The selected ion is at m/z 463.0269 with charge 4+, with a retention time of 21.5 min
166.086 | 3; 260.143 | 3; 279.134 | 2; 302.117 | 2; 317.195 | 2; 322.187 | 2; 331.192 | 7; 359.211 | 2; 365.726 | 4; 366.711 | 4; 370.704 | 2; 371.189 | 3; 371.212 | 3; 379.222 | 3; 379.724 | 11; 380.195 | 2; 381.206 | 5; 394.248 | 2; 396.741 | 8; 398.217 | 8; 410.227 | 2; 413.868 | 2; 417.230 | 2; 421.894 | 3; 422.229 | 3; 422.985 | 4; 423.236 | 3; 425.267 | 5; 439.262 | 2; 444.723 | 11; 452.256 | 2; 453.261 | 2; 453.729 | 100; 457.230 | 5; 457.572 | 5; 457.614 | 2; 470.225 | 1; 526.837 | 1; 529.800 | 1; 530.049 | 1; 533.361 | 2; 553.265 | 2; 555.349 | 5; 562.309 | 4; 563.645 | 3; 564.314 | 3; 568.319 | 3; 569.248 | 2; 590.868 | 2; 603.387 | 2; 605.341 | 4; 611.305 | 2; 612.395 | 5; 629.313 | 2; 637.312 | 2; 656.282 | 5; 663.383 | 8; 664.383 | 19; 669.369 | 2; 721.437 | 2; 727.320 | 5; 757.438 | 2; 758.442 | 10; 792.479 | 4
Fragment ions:
526.837 y10++
555.349 y11++
590.868 y12++
394.248 y12+++
669.369 b7
370.704 b8++
568.319 b13++
Possible sequences:
- RAALEGAAGGIAPKRRAAL | 60%

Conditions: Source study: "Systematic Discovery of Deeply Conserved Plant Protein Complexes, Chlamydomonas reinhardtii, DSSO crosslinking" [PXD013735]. The analysed material came from Chlamydomonas reinhardtii. Native lysate fractionated on BioSep SEC-s-4000; fractions crosslinked with 0.5 mM DSSO for 1 h, ultrafiltered, reduced/alkylated, digested with trypsin or chymotrypsin, C18 desalted; Orbitrap Fusion Lumos, 135 min data-dependent MS2 (CID) and MS3 (HCD) crosslink method. The sample: run type: fraction series; strain: UTEX 90; material: whole-cell native extract; treatment: DSSO crosslinking (0.5 mM, 1 hour); extract: size exclusion chromatography fraction of native extract; fraction: SEC fraction 14. Peptides were produced with chymotrypsin as the protease. Fragmentation was carried out by CID, with Orbitrap Fusion Lumos as the instrument.